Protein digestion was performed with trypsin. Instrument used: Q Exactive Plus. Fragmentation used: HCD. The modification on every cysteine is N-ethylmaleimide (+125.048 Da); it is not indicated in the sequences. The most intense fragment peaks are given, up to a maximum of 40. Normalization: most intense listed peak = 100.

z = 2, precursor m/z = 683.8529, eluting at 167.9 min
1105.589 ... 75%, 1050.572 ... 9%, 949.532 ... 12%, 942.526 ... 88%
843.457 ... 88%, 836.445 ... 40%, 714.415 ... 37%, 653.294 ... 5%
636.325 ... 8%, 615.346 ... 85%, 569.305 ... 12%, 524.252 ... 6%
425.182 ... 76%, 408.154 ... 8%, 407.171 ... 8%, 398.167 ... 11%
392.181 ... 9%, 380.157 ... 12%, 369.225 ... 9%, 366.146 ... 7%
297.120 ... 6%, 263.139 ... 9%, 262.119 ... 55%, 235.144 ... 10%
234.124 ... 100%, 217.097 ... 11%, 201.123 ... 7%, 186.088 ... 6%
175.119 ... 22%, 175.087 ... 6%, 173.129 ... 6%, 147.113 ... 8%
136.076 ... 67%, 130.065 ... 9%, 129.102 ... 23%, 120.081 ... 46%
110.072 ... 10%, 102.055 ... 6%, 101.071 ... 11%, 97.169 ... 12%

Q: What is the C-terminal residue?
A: That is arginine (R).

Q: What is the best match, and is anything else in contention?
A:
* NFYVEVPELTR (0.99)

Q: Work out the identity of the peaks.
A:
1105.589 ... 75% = y9+, 1050.572 ... 9% = ?, 949.532 ... 12% = ?, 942.526 ... 88% = y8+
843.457 ... 88% = y7+, 836.445 ... 40% = ?, 714.415 ... 37% = y6+, 653.294 ... 5% = b5+
636.325 ... 8% = ?, 615.346 ... 85% = y5+, 569.305 ... 12% = ?, 524.252 ... 6% = b4+
425.182 ... 76% = b3+, 408.154 ... 8% = b3-NH3+, 407.171 ... 8% = b3-H2O+, 398.167 ... 11% = ?
392.181 ... 9% = internal-YVE, 380.157 ... 12% = ?, 369.225 ... 9% = ?, 366.146 ... 7% = ?
297.120 ... 6% = ?, 263.139 ... 9% = internal-YV, 262.119 ... 55% = b2+, 235.144 ... 10% = internal-YV-CO
234.124 ... 100% = a2+, 217.097 ... 11% = ?, 201.123 ... 7% = ?, 186.088 ... 6% = ?
175.119 ... 22% = y1+, 175.087 ... 6% = ?, 173.129 ... 6% = ?, 147.113 ... 8% = ?
136.076 ... 67% = Y immonium, 130.065 ... 9% = ?, 129.102 ... 23% = ?, 120.081 ... 46% = F immonium
110.072 ... 10% = ?, 102.055 ... 6% = E immonium, 101.071 ... 11% = ?, 97.169 ... 12% = ?